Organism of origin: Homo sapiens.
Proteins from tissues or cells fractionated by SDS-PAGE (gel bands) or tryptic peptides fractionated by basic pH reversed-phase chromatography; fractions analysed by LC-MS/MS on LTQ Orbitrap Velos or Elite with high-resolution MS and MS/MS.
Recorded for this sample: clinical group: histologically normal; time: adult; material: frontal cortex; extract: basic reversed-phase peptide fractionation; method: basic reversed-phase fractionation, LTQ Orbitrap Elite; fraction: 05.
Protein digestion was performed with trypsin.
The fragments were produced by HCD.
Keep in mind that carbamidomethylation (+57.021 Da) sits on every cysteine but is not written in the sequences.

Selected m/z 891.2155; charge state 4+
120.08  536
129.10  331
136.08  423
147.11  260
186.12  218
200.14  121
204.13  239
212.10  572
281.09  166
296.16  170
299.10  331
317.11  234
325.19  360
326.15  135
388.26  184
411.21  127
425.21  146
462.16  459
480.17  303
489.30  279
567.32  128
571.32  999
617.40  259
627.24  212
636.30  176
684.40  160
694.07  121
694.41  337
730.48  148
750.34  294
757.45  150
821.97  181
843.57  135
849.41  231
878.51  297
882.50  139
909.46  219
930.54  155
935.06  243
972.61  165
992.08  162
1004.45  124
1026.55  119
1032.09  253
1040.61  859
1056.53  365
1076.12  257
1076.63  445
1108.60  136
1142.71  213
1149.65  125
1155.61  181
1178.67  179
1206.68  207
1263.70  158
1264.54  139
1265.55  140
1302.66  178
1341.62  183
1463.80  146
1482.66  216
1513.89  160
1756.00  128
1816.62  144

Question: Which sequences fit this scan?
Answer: {"YGKDATNVGDEGGFAPNILENKEGLELLKTAIGK": "99%"}

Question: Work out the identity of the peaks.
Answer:
* 120.08 = immonium F
* 129.10 = y1-H2O+
* 136.08 = immonium Y
* 147.11 = y1+
* 186.12 = y2-H2O+
* 204.13 = y2+
* 212.10 = PN internal
* 325.19 = PNI internal
* 388.26 = y4+
* 425.21 = b8++
* 489.30 = y5+
* 567.32 = PNILE internal
* 617.40 = y6+
* 636.30 = b6+
* 694.07 = y19+++
* 730.48 = y7+
* 750.34 = b7+
* 757.45 = y14++
* 821.97 = y15++
* 843.57 = y8+
* 849.41 = b8+
* 878.51 = y16++
* 935.06 = y17++
* 972.61 = y9+
* 992.08 = y18++
* 1032.09 = y19-NH3++
* 1040.61 = y19++
* 1076.12 = y20++
* 1076.63 = y20++ isotope
* 1142.71 = y11+
* 1149.65 = y21++
* 1206.68 = y23++
* 1264.54 = b13+
* 1265.55 = b13+ isotope
* 1482.66 = b15+
* 1513.89 = y14+

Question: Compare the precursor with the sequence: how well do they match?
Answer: m/z (calc) = 891.2163; error = -0.9 ppm.

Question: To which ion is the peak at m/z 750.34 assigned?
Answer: mz=750.34; ion=b7+; description=the first 7 residues (YGKDATN), charge 1+